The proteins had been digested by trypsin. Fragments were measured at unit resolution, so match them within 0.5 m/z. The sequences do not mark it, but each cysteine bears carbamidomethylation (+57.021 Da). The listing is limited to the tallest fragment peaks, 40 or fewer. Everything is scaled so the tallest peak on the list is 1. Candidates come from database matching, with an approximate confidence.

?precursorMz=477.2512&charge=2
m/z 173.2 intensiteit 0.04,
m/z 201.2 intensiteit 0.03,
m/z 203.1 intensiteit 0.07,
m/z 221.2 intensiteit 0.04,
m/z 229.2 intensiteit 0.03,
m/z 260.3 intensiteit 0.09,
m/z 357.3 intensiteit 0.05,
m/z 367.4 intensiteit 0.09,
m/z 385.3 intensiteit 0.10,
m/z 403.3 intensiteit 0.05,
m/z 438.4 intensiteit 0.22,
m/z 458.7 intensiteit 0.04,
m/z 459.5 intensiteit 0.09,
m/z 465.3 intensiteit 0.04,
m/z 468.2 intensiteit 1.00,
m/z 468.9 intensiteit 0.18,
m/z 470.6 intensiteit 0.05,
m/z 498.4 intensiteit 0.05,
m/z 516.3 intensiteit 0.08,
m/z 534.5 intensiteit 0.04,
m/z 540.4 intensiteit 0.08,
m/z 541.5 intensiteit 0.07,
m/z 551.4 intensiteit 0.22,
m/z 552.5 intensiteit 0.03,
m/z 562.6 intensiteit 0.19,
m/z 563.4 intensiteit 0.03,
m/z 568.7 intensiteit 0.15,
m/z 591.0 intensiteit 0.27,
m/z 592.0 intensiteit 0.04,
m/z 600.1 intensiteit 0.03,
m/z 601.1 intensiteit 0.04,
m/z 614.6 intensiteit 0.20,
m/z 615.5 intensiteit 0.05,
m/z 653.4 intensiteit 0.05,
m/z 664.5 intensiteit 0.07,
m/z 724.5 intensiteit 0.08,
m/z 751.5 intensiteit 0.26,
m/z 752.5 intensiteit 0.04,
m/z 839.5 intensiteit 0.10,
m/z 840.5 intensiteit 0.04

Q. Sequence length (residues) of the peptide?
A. Peptide length = 9 residues.

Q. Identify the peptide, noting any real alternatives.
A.
- SDSLIGSFK (99%)

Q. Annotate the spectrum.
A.
* 468.2 = parent-H2O++
* 751.5 = y7+
* 438.4 = y4+
* 551.4 = y5+
* 385.3 = b4-H2O+
* 367.4 = y7-H2O++
* 516.3 = b5+
* 203.1 = b2+
* 664.5 = y6+
* 498.4 = b5-H2O+
* 403.3 = b4+
* 534.5 = y5-NH3+
* 752.5 = y7+ M+1
* 552.5 = y5+ M+1

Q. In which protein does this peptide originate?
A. C2 domain-containing protein (A0A8W8J0S9), residues 288 to 296 (not unique: other genes encoding it, 3).

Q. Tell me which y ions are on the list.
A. y4, y5, y6 and y7.

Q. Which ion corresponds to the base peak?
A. m/z 468.2 is due to parent-H2O++, that is, the whole peptide after loss of water.